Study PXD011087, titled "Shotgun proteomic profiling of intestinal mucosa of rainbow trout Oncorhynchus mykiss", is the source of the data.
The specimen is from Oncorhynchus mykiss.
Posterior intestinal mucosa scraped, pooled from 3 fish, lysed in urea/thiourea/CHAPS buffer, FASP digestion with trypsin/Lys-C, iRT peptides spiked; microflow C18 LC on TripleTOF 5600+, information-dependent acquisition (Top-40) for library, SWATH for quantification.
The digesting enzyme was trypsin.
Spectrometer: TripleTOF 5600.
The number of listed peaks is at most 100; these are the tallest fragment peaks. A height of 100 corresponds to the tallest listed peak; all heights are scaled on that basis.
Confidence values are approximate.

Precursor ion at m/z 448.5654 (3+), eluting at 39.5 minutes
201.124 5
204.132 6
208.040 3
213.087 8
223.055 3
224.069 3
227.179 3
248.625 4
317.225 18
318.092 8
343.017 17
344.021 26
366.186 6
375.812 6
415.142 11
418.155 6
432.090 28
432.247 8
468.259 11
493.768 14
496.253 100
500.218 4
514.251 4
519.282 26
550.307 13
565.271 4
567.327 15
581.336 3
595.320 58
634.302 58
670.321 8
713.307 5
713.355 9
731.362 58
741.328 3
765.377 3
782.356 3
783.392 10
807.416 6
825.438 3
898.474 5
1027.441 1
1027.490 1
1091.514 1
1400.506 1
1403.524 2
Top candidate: EDLRVPDSDLGK
Probability: 0.99
Alternatives: n/a
Error: +1.1 ppm; Share of listed intensity explained: 65%; Backbone bonds with an ion: 7 of 11; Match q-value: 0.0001; Residues whose order the peaks leave open: E1-D2, R4-V5, D9-L10, G11-K12
Fragment annotation:
204.132: y2
432.247: y4
519.282: y5
634.302: y6
731.362: y7
366.186: y7^2+
493.768: y9^2+
550.307: y10^2+
713.355: y7-H2O
496.253: b4-H2O
248.625: b4-H2O^2+
595.320: b5-H2O
213.087: int(PD)
318.092: int(DSD)
468.259: int(RVPD)